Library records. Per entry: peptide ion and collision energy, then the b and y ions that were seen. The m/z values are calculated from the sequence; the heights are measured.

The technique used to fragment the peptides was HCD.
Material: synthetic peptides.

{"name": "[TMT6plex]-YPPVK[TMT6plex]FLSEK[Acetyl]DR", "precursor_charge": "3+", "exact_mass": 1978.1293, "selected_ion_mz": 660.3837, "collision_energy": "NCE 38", "msms": [[1489.858,20,"y10"],[1293.736,20,"y8"],[936.479,80,"y7"],[903.016,80,"b11^2"],[845.503,20,"b10^2"],[793.959,999,"y11^2"],[789.410,60,"y6"],[760.450,60,"b9^2"],[745.432,250,"y10^2"],[696.906,40,"y9^2"],[695.929,40,"b8^2"],[686.407,30,"b4"],[676.326,110,"y5"],[652.413,110,"b7^2"],[647.372,70,"y8^2"],[595.871,110,"b6^2"],[589.294,30,"y4"],[522.336,140,"b5^2"],[490.286,50,"b2"],[460.251,130,"y3"],[393.234,939,"b1"],[290.146,20,"y2"],[175.119,529,"y1"]]}

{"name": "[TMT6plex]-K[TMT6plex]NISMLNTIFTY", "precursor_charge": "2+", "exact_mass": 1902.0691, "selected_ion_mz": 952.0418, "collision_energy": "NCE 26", "msms": [[1473.886,40,"b9"],[1360.802,30,"b8"],[1259.755,20,"b7"],[1145.712,50,"b6"],[1032.628,30,"b5"],[901.587,30,"b4"],[861.505,480,"b11^2"],[814.555,30,"b3"],[810.981,789,"b10^2"],[737.447,999,"b9^2"],[680.905,749,"b8^2"],[630.381,150,"b7^2"],[587.428,20,"b1"],[573.359,70,"b6^2"],[543.281,10,"y4"],[430.197,50,"y3"],[283.129,80,"y2"]]}

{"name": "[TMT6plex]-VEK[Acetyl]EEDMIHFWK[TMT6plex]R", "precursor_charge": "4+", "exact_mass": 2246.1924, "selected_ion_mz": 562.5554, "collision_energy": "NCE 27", "msms": [[1132.539,40,"b7"],[1001.499,110,"b6"],[886.472,40,"b5"],[810.414,310,"y10^2"],[757.429,300,"b4"],[745.892,839,"y9^2"],[691.845,30,"b9^2"],[691.701,30,"b12^3"],[681.371,999,"y8^2"],[628.387,480,"b3"],[623.858,500,"y7^2"],[597.313,50,"y11^3"],[540.612,40,"y10^3"],[501.795,460,"y5^2"],[501.253,80,"b6^2"],[497.597,180,"y9^3"],[458.281,220,"b2"],[454.583,150,"y8^3"],[443.740,60,"b5^2"],[433.266,120,"y4^2"],[416.241,160,"y7^3"],[379.218,190,"b4^2"],[372.561,50,"y6^3"],[359.732,40,"y3^2"],[334.866,80,"y5^3"],[329.239,70,"b1"],[314.697,330,"b3^2"],[175.119,30,"y1"]]}

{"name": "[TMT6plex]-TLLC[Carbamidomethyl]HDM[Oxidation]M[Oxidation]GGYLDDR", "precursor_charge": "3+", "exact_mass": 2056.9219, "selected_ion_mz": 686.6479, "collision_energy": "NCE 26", "msms": [[1204.461,60,"y10"],[1089.434,70,"y9"],[969.503,50,"b6"],[942.399,270,"y8"],[884.899,779,"b13^2"],[854.476,90,"b5"],[827.385,70,"b12^2"],[795.363,200,"y7"],[770.843,130,"b11^2"],[751.279,40,"y12^2"],[738.342,50,"y6"],[717.417,230,"b4"],[671.264,60,"y11^2"],[660.801,50,"b9^2"],[632.290,120,"b8^2"],[602.734,40,"y10^2"],[558.773,290,"b7^2"],[557.386,100,"b3"],[518.257,60,"y4"],[485.255,490,"b6^2"],[444.302,40,"b2"],[427.741,110,"b5^2"],[405.173,70,"y3"],[331.218,20,"b1"],[290.146,999,"y2"],[175.119,320,"y1"]]}

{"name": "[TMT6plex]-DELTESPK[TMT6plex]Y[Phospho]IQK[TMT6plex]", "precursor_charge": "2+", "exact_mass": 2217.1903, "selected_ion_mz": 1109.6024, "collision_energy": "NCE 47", "msms": [[904.446,160,"b6"],[817.414,200,"b5"],[688.371,250,"b4"],[679.882,60,"b8^2"],[617.418,150,"y3"],[587.324,380,"b3"],[504.334,230,"y2"],[474.240,969,"b2"],[376.276,330,"y1"],[345.197,999,"b1"]]}

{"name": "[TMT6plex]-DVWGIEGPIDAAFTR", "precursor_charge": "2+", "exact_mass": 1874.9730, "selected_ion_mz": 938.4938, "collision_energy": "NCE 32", "msms": [[1701.869,20,"b14"],[1600.821,20,"b13"],[1531.790,120,"y14"],[1453.752,40,"b12"],[1432.722,240,"y13"],[1382.715,30,"b11"],[1311.678,250,"b10"],[1246.643,280,"y12"],[1196.651,40,"b9"],[1189.621,70,"y11"],[1076.537,230,"y10"],[986.514,170,"b7"],[947.495,420,"y9"],[890.473,100,"y8"],[800.450,340,"b5"],[687.366,330,"b4"],[680.336,60,"y6"],[630.345,330,"b3"],[565.309,999,"y5"],[494.272,40,"y4"],[444.266,579,"b2"],[423.235,40,"y3"],[397.214,10,"y7^2"],[345.197,579,"b1"],[276.167,40,"y2"],[175.119,170,"y1"]]}

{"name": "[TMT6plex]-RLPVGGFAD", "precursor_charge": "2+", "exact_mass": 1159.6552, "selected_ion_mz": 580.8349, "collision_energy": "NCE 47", "msms": [[809.519,749,"b6"],[752.498,190,"b5"],[695.477,70,"b4"],[662.314,70,"y7"],[596.408,60,"b3"],[499.355,150,"b2"],[478.798,200,"b7^2"],[405.263,909,"b6^2"],[386.271,999,"b1"],[376.753,460,"b5^2"],[348.242,140,"b4^2"],[205.082,589,"y2"],[134.045,709,"y1"]]}

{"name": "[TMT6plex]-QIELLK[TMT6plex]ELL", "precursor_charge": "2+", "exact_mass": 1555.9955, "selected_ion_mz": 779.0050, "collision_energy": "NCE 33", "msms": [[1199.781,210,"y8"],[1086.697,230,"y7"],[957.655,180,"y6"],[844.570,170,"y5"],[826.524,160,"b5"],[731.486,200,"y4"],[713.458,999,"b8^2"],[656.916,949,"b7^2"],[600.355,260,"b3"],[592.394,400,"b6^2"],[471.313,180,"b2"],[358.229,430,"b1"]]}

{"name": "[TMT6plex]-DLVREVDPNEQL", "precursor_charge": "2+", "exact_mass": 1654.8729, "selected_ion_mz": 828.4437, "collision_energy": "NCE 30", "msms": [[1396.727,20,"b10"],[1311.690,20,"y11"],[1267.684,10,"b9"],[1056.589,220,"b7"],[941.562,20,"b6"],[762.896,170,"b11^2"],[698.867,150,"b10^2"],[634.346,40,"b9^2"],[600.299,150,"y5"],[577.324,20,"b8^2"],[557.350,20,"b3"],[528.798,999,"b7^2"],[471.285,20,"b6^2"],[458.281,20,"b2"],[345.197,70,"b1"],[260.160,30,"y2"]]}

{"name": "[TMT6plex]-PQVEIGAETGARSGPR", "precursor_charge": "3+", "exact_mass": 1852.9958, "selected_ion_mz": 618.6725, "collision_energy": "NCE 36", "msms": [[1053.578,363,"b8"],[924.535,182,"b7"],[853.498,272,"b6"],[840.449,272,"b15^2"],[796.477,182,"b5"],[764.397,91,"y15^2"],[700.385,182,"y7"],[683.393,999,"b4"],[650.834,182,"y13^2"],[586.313,454,"y12^2"],[554.350,272,"b3"],[455.282,272,"b2"],[416.225,91,"y4"],[401.220,908,"y8^2"],[175.119,636,"y1"]]}

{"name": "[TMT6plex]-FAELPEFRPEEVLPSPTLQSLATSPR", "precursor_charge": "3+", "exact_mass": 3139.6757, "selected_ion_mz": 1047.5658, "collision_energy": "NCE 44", "msms": [[1566.885,40,"y15"],[1467.817,70,"y14"],[1382.729,50,"y25^2"],[1354.733,290,"y13"],[1257.680,60,"y12"],[1170.648,110,"y11"],[1073.595,40,"y10"],[1063.566,80,"b7"],[986.025,60,"b15^2"],[972.547,90,"y9"],[916.498,240,"b6"],[893.982,150,"b13^2"],[859.463,90,"y8"],[837.440,130,"b12^2"],[787.906,180,"b11^2"],[787.455,40,"b5"],[731.405,100,"y7"],[723.385,40,"b10^2"],[690.402,579,"b4"],[644.373,70,"y6"],[610.337,50,"b8^2"],[577.318,999,"b3"],[531.289,90,"y5"],[460.251,80,"y4"],[448.276,330,"b2"],[377.239,450,"b1"],[359.204,90,"y3"],[272.172,200,"y2"],[175.119,210,"y1"]]}

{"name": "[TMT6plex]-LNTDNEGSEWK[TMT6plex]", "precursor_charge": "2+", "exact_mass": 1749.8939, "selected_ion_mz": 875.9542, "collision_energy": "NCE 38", "msms": [[1408.654,30,"y10"],[1375.633,20,"b10"],[1294.611,40,"y9"],[1193.564,50,"y8"],[1189.553,140,"b9"],[1078.537,210,"y7"],[1060.511,100,"b8"],[973.479,90,"b7"],[964.494,90,"y6"],[916.457,180,"b6"],[835.451,290,"y5"],[787.415,160,"b5"],[778.430,110,"y4"],[691.398,140,"y3"],[673.372,669,"b4"],[562.355,619,"y2"],[558.345,120,"b3"],[457.297,490,"b2"],[376.276,999,"y1"],[343.254,859,"b1"]]}

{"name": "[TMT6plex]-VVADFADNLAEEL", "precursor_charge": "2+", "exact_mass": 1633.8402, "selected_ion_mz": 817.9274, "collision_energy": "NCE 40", "msms": [[1174.631,30,"b9"],[1061.547,340,"b8"],[947.504,519,"b7"],[832.477,170,"b6"],[761.440,559,"b5"],[614.371,999,"b4"],[499.344,180,"b3"],[428.307,240,"b2"],[329.239,240,"b1"],[261.145,20,"y2"],[132.102,110,"y1"]]}

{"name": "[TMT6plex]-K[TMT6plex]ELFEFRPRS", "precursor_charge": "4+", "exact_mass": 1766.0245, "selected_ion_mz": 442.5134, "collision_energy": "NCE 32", "msms": [[626.871,10,"b6^2"],[590.809,20,"y9^2"],[553.337,669,"b5^2"],[526.288,50,"y8^2"],[502.634,20,"b8^3"],[488.815,240,"b4^2"],[470.283,40,"b7^3"],[469.746,10,"y7^2"],[415.281,290,"b3^2"],[359.204,150,"y3"],[358.739,200,"b2^2"],[331.690,999,"y5^2"],[294.218,40,"b1^2"],[106.050,10,"y1"]]}